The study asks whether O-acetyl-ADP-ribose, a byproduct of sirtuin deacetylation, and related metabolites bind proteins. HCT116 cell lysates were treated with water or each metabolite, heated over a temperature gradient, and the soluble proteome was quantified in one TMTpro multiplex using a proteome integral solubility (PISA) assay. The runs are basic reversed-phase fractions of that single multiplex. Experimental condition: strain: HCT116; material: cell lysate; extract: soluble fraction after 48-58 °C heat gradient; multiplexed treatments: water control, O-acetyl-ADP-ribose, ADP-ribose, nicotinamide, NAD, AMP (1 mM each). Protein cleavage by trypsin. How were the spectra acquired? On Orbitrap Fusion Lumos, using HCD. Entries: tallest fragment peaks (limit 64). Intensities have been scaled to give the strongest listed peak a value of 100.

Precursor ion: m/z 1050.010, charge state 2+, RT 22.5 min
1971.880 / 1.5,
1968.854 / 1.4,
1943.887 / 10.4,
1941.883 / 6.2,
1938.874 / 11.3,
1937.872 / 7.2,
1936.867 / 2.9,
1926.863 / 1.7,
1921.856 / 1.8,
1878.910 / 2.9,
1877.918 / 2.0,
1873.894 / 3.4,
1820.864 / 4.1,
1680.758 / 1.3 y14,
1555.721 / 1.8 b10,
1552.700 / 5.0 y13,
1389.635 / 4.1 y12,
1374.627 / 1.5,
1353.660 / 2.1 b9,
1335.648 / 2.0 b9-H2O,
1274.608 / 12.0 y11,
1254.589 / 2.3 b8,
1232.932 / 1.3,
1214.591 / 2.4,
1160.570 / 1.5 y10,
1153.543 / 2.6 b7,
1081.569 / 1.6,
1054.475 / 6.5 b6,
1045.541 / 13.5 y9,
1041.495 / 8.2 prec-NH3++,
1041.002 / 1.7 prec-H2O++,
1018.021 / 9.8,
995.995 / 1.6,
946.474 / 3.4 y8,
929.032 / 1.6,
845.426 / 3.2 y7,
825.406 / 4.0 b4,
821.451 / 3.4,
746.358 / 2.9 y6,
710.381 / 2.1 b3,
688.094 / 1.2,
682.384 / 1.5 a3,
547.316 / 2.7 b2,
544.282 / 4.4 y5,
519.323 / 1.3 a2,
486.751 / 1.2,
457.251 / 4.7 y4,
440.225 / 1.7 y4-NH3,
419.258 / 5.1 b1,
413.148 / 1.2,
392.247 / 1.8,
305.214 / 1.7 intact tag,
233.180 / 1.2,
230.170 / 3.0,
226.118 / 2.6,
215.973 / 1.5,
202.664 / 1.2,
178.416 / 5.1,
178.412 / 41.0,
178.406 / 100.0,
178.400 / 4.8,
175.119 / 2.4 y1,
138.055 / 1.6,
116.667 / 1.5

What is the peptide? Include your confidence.
(+304.21)-NQYDNDVTVW(+15.99)SPQGR - 0.90

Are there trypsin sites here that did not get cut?
It has none.

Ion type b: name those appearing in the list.
b1, b2, b3, b4, b6, b7, b8, b9 and b10.

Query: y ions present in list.
y1, y4, y5, y6, y7, y8, y9, y10, y11, y12, y13 and y14.

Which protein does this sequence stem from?
Proteasome subunit alpha type-1 (PSMA1, P25786), residues 4 to 18.